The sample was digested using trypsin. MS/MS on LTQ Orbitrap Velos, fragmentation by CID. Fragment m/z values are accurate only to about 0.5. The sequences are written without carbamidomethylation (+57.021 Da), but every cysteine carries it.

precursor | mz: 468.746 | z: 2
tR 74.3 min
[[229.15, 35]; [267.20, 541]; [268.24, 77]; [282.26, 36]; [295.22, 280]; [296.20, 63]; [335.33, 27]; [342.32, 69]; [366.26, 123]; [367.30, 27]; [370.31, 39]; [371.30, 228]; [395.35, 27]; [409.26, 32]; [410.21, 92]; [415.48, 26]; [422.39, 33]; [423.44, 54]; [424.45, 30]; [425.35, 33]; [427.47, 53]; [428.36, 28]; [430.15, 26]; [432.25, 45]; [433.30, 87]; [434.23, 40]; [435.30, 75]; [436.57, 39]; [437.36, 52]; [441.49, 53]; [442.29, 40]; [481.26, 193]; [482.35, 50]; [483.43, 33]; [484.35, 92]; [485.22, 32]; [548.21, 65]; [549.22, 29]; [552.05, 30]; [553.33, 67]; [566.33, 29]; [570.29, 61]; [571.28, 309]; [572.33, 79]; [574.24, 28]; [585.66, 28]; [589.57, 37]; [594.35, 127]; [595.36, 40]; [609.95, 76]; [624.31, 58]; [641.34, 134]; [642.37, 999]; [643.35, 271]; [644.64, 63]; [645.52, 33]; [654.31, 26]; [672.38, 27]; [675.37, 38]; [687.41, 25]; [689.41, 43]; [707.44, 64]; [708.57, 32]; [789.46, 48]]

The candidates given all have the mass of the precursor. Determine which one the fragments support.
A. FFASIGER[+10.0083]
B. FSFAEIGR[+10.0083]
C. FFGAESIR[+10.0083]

Select A (FFASIGER[+10.0083]). Compare the matched b and y ions: 9 for A, 3 for B and 7 for C.

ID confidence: 0.99
Fragment assignments:
371.30,y3
484.35,y4
571.28,y5
642.37,y6
789.46,y7
295.22,b2
366.26,b3
566.33,b5
553.33,y5-H2O
435.30,b4-H2O
267.20,a2
367.30,b3+i
485.22,y4+i
572.33,y5+i
643.35,y6+i